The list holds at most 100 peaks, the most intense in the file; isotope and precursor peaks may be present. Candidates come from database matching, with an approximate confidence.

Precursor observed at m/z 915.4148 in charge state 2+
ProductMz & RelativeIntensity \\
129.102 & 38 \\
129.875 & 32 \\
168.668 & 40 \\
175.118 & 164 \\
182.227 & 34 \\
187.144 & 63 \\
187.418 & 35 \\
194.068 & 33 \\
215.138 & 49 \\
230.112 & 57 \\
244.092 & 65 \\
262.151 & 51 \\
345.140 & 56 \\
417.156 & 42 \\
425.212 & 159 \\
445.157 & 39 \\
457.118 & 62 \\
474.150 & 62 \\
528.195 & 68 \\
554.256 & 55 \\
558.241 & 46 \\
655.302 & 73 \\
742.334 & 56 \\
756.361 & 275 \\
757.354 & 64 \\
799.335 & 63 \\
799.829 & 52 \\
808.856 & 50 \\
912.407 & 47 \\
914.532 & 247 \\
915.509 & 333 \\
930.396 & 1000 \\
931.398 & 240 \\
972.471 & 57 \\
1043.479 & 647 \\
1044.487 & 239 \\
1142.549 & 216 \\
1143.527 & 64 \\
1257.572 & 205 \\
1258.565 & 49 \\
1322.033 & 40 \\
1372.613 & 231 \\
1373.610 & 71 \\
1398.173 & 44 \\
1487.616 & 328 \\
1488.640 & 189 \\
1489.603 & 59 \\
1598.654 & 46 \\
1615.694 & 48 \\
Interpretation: ITQDDDVIC[Propionamide]TTEYSR (likely, 75%) / anything else (long shot, 25%)
Observed mass: 1828.815 Da
Fragment assignments:
y(1): 175.118
a(2): 187.144
b(2): 215.138
internal TQ: 230.112
internal QD: 244.092
y(2): 262.151
internal TQD: 345.140
y(3): 425.212
internal DDDV: 445.157
y(4): 554.256
y(5): 655.302
y(13)-H2O^2: 799.335
y(7): 930.396
y(7)+i: 931.398
y(8): 1043.479
y(8)+i: 1044.487
y(9): 1142.549
y(10): 1257.572
y(10)+i: 1258.565
y(11): 1372.613
y(11)+i: 1373.610
y(12): 1487.616
y(13)-NH3: 1598.654
y(13): 1615.694

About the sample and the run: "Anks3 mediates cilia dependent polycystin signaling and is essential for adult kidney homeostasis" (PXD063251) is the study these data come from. The origin of the sample is Mus musculus. Sample details: strain: Pkd1 flox/flox; Pax8rtTA; TetOCre; material: primary kidney cell culture; extract: anti-Anks3 immunoprecipitate, 75 kDa gel band. Digestion was done with trypsin. Tandem mass spectra were obtained on Q Exactive Plus.